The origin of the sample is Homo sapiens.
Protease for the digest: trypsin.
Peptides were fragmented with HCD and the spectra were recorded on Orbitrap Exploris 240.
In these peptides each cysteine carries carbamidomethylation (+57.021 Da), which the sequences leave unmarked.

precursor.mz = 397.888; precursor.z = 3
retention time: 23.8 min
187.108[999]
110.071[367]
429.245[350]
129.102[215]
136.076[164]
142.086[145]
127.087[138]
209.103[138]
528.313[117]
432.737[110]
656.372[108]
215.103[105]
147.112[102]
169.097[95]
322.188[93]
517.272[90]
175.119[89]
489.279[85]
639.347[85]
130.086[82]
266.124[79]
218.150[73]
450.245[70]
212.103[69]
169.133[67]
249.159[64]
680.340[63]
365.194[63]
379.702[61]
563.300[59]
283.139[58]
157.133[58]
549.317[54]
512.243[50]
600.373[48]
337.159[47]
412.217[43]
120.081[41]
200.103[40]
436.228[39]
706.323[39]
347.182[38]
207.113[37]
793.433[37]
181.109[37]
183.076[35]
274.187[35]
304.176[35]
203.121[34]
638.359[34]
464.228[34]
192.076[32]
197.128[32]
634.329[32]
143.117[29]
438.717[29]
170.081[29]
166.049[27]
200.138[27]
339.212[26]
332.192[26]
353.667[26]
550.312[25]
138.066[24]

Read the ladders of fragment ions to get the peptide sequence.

Precursor: m/z 397.888; charge: 3+; neutral mass: 1190.642 Da.

y series, reading in from the C-terminus, initial value water plus a proton (19.018):
y1 147.112: +128.094 = K
y2 218.150: +71.038 = A
y3 332.192: +114.042 = N
y4 429.245: +97.053 = P
y5 528.313: +99.068 = V
y6 656.372: +128.059 = Q
y7 793.433: +137.061 = H
Mass difference, last y ion to MH+: 398.22 = residues not identified by this step

Result: [gap 398.22]HQVPNAK, incomplete where a mass is shown.

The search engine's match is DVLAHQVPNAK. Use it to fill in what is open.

398.22: DVLA, 398.217 by calculation
Peptide mass: 1190.641 Da (calculated).

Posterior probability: 99%
Fragment assignments: y1 +K = 147.11, y2 +A = 218.15, y3 +N = 332.19, y4 +P = 429.25, y5 +V = 528.31, y6 +Q = 656.37, y7 +H = 793.43, y8(2+) +A = 432.74, y9(2+) +L = 489.28, b2 +DV = 215.10, y1-H2O = 129.10, y1-NH3 = 130.09, y2-H2O = 200.14, y4-NH3 = 412.22, y6-NH3 = 639.35, a2 = 187.11, int VP-CO = 169.13, int AH-CO = 181.11, int VP = 197.13, int AH = 209.10, int PN = 212.10, int HQ = 266.12, int PNA = 283.14, int LAH = 322.19, int AHQ = 337.16, int HQV = 365.19, int AHQV = 436.23, int LAHQ = 450.25, H immonium = 110.07